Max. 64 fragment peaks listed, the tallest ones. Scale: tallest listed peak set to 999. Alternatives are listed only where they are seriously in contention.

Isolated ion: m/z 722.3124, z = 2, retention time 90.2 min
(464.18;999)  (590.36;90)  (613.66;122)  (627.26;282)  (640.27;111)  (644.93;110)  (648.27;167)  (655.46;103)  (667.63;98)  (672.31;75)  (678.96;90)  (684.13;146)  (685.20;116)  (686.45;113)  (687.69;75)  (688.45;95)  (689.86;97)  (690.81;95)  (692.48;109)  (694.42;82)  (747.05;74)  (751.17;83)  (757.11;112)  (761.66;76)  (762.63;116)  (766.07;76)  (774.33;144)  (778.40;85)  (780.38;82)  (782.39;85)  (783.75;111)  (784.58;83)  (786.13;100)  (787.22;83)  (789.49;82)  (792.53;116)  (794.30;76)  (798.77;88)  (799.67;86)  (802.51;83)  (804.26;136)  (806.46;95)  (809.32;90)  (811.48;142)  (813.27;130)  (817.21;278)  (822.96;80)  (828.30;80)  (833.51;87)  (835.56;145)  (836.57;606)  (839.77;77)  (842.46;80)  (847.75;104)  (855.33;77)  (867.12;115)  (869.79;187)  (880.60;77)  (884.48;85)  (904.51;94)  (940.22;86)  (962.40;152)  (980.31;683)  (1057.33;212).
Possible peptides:
1) DSAIDEWYPPGHG (prob. 90%)
Calculated monoisotopic mass: 1442.6103 Da | Precursor mass error: -0.0 ppm | Intensity explained: 29% | Backbone bonds with an ion: 4 of 12 | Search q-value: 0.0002 | Protein: Probable UTP--glucose-1-phosphate uridylyltransferase (fyu1, P78811) | Residues whose order the peaks leave open: D1-I4, D5-E6, P9-G13
Explained peaks:
- y5, 464.18
- y6, 627.26
- y7, 813.27
- b7, 817.21
- b8, 980.31
- y9, 1057.33

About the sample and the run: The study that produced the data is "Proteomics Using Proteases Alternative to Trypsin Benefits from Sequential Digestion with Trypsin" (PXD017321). The sample originates from Schizosaccharomyces pombe OY26. Sample conditions: strain: oy26; material: whole cell lysate; extract: in-gel digest with AspN. The digesting enzyme was Asp-N. Instrument and fragmentation method: LTQ Orbitrap Elite, CID. Fragment masses are of low resolution, good to about 0.5 m/z.